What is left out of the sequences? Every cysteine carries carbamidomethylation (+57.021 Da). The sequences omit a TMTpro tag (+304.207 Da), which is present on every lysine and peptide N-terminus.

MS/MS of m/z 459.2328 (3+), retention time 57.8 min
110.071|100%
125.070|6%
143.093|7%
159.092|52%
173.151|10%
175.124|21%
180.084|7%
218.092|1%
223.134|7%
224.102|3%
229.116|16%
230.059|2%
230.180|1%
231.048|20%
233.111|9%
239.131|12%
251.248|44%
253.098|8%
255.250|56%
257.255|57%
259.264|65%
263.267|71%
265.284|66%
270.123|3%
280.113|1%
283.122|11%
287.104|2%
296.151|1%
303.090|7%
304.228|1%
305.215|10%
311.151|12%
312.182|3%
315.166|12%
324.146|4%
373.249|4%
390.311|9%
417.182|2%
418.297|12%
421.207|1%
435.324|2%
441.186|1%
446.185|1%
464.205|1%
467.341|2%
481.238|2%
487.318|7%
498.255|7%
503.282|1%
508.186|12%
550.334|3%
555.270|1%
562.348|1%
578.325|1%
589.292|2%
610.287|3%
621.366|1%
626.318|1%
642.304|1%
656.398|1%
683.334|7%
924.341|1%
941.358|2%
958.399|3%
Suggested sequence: LCDGQWHR (99%)
Modifications: only the fixed ones
Calculated monoisotopic mass: 1374.6787 Da
Mass error: -1.6 ppm
Share of listed intensity explained: 26%
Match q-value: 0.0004
Order taken from the database: H7-R8
Identified fragments:
110.071|100% [H immonium]
125.070|6% [?]
143.093|7% [?]
159.092|52% [W immonium]
173.151|10% [?]
175.124|21% [?]
180.084|7% [?]
218.092|1% [?]
223.134|7% [?]
224.102|3% [?]
229.116|16% [?]
230.059|2% [?]
230.180|1% [?]
231.048|20% [?]
233.111|9% [?]
239.131|12% [?]
251.248|44% [?]
253.098|8% [?]
255.250|56% [?]
257.255|57% [?]
259.264|65% [?]
263.267|71% [?]
265.284|66% [?]
270.123|3% [?]
280.113|1% [?]
283.122|11% [?]
287.104|2% [?]
296.151|1% [?]
303.090|7% [?]
304.228|1% [?]
305.215|10% [whole tag]
311.151|12% [?]
312.182|3% [y2]
315.166|12% [?]
324.146|4% [?]
373.249|4% [?]
390.311|9% [a1]
417.182|2% [?]
418.297|12% [b1]
421.207|1% [?]
435.324|2% [?]
441.186|1% [?]
446.185|1% [?]
464.205|1% [?]
467.341|2% [?]
481.238|2% [y3-NH3]
487.318|7% [?]
498.255|7% [y3]
503.282|1% [?]
508.186|12% [?]
550.334|3% [a2]
555.270|1% [?]
562.348|1% [?]
578.325|1% [b2]
589.292|2% [?]
610.287|3% [?]
621.366|1% [?]
626.318|1% [y4]
642.304|1% [?]
656.398|1% [?]
683.334|7% [y5]
924.341|1% [?]
941.358|2% [y7-NH3]
958.399|3% [y7]

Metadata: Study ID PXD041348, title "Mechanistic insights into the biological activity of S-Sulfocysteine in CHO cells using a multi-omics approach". In terms of species, the sample is from Cricetulus griseus. Conditions of this sample: run type: fraction series; strain: CHO-K1 GS; material: cells; extract: tryptic peptides, high pH reversed-phase fraction; fraction: fraction 3. Cleavage enzyme: trypsin. The data come from timsTOF Pro.